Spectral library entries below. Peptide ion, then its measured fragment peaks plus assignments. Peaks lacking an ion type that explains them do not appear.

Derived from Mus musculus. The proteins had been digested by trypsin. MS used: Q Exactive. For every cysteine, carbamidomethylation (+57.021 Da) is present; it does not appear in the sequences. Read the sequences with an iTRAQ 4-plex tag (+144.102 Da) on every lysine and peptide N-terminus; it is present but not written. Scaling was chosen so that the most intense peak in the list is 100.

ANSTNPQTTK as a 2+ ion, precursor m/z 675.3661
718.42 [100] y5
632.31 [57] b5
291.21 [46] y1
493.31 [43] y3
392.26 [40] y2
145.11 [28] tag ion
500.26 [21] b4-H2O
832.46 [21] y6
330.19 [21] b2
216.15 [20] b1
399.21 [19] b3-H2O
614.30 [18] b5-H2O
188.15 [16] a1
666.86 [15] p-NH3++
1134.59 [14] y9
417.22 [13] b3
389.23 [13] a3
933.51 [11] y7
518.27 [10] b4
700.41 [10] y5-H2O
1020.54 [9] y8
621.37 [8] y4
615.29 [7] b5-NH3
1117.56 [6] y9-NH3
Conf.: high